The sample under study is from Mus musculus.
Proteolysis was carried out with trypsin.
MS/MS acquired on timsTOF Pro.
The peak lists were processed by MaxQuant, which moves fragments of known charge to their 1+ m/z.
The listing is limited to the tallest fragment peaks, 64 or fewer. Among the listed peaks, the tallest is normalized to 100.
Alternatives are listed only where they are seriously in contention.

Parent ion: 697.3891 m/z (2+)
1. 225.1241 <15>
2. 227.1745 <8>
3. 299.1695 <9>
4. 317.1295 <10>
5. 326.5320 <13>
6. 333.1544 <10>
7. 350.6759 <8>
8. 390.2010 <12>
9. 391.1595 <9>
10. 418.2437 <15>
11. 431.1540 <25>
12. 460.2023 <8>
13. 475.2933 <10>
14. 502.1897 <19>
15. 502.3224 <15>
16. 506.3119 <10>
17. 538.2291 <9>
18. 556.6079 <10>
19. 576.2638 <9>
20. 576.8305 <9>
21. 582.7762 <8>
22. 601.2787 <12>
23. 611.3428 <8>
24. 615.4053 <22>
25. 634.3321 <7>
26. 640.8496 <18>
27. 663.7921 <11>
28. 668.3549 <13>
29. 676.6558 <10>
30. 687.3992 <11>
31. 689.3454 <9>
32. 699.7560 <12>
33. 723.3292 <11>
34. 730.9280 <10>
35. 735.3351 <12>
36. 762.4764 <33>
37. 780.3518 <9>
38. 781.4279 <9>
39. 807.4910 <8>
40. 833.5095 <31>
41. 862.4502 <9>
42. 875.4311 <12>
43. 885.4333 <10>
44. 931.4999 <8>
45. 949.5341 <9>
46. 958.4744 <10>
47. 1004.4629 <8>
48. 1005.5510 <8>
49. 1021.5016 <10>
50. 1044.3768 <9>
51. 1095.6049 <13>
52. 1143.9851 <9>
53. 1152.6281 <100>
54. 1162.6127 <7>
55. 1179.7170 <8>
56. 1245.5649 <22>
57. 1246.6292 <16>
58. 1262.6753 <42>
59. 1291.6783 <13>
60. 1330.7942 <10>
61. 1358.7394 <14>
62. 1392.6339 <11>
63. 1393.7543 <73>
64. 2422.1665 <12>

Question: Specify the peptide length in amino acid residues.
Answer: Length: 12 residues.

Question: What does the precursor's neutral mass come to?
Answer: In daltons, 1392.764, from (m/z − 1.00728) × 2.

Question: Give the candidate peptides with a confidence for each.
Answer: LQGFDAFLELLK [0.99]

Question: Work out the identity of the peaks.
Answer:
502.3224	y4
615.4053	y5
762.4764	y6
833.5095	y7
1095.6049	y9
1152.6281	y10
640.8496	y11 2+
299.1695	b3
1021.5016	b9
931.4999	y8-NH3
1262.6753	y11-H2O
225.1241	b2-NH3
875.4311	b8-NH3
1004.4629	b9-NH3
333.1544	int(QGF)
390.2010	int(FLE)
391.1595	int(GFDA)

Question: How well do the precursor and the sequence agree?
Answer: The error is -1.2 ppm relative to the theoretical m/z of 697.3899.

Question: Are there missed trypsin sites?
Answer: None present.